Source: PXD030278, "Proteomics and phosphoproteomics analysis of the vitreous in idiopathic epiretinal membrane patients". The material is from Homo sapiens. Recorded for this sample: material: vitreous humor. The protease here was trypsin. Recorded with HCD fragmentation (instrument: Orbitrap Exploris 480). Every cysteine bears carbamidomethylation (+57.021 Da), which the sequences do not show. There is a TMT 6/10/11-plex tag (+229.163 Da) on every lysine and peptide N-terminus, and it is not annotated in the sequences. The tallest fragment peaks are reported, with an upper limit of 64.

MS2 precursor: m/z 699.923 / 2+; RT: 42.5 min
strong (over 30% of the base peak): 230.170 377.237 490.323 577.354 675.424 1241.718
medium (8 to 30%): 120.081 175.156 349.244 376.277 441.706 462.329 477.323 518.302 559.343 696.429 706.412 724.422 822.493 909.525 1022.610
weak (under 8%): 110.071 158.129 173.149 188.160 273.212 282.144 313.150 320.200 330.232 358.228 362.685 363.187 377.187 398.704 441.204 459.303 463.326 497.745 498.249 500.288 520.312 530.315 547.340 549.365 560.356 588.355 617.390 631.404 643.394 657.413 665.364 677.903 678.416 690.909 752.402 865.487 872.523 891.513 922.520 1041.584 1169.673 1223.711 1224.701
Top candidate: FLSFPTTK (prob. 0.99)
Modifications: only the fixed ones
Formula: C62[13C]8H109N11[15N]2O16
Calculated monoisotopic mass: 1397.8324 Da
Measured neutral mass: 1397.831 Da
Peptide ends: one end was not made by the enzyme
Stretches of unproven order: P5-T6
What each peak is: 120.081 (imm. F), 230.170 (intact tag), 349.244 (a(1)), 376.277 (y(1)), 377.237 (b(1)), 462.329 (a(2)), 477.323 (y(2)), 490.323 (b(2)), 549.365 (a(3)), 559.343 (b(3)-H2O), 560.356 (y(3)-H2O), 577.354 (b(3)), 657.413 (y(4)-H2O), 675.424 (y(4)), 696.429 (a(4)), 706.412 (b(4)-H2O), 724.422 (b(4)), 822.493 (y(5)), 891.513 (y(6)-H2O), 909.525 (y(6)), 922.520 (b(6)), 1022.610 (y(7))